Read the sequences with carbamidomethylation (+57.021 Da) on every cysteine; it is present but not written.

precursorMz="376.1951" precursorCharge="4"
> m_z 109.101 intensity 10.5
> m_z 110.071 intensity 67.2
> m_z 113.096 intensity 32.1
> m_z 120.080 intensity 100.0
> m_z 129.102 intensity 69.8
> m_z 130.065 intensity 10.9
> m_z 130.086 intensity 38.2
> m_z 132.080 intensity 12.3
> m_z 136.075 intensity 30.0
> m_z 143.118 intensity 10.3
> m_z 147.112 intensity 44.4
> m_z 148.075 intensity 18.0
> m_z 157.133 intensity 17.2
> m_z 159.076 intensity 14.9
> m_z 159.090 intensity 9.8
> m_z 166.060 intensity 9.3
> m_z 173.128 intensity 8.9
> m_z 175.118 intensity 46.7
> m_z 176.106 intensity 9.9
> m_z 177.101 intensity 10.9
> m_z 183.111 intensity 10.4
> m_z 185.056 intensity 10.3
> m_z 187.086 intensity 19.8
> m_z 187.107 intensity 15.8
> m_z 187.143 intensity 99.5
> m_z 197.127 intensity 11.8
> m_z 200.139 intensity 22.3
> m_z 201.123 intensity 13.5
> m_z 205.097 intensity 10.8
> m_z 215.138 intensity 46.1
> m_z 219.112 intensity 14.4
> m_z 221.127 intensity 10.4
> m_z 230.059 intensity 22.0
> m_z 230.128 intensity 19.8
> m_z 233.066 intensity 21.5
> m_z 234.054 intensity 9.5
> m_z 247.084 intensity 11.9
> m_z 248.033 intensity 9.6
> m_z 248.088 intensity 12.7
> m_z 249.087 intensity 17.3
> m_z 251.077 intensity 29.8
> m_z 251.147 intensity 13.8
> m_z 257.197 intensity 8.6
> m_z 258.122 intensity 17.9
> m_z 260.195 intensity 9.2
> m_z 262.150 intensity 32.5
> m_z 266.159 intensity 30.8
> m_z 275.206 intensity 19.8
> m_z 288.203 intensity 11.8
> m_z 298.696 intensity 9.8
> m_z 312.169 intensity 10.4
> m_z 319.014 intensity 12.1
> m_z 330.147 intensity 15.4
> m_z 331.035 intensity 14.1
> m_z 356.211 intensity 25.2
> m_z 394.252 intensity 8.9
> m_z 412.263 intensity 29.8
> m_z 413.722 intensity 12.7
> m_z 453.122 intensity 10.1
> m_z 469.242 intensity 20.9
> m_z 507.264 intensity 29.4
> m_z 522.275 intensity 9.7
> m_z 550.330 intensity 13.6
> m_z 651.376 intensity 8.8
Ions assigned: y1 +K = 147.112 | y2 +K = 275.206 | y3 +H = 412.263 | y5^2 +AI = 298.696 | y6^2 +D = 356.211 | y7^2 +D = 413.722 | b2 +TL = 215.138 | y1-H2O = 129.102 | y1-NH3 = 130.086 | y2-H2O = 257.197 | y3-H2O = 394.252 | y8-NH3^2 = 469.242 | b2-H2O = 197.127 | a2 = 187.143 | immonium H = 110.071 | immonium F = 120.080
Best hit: TLFGEQDDAIHKK (very high)
PTMs: none
Elemental formula: C66H104N18O22
Theoretical neutral mass: 1500.7573 Da
Precursor error: -4.0 ppm
Intensity explained: 44%
Bond coverage: 7 of 12
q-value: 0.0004
Species: Nitrospira moscoviensis
Order taken from the database: T1-L2, F3-Q6, A9-I10

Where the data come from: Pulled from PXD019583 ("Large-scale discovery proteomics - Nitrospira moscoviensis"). Sample origin: Nitrospira moscoviensis. Protein digestion was performed with trypsin. Instrument for these spectra: Q Exactive.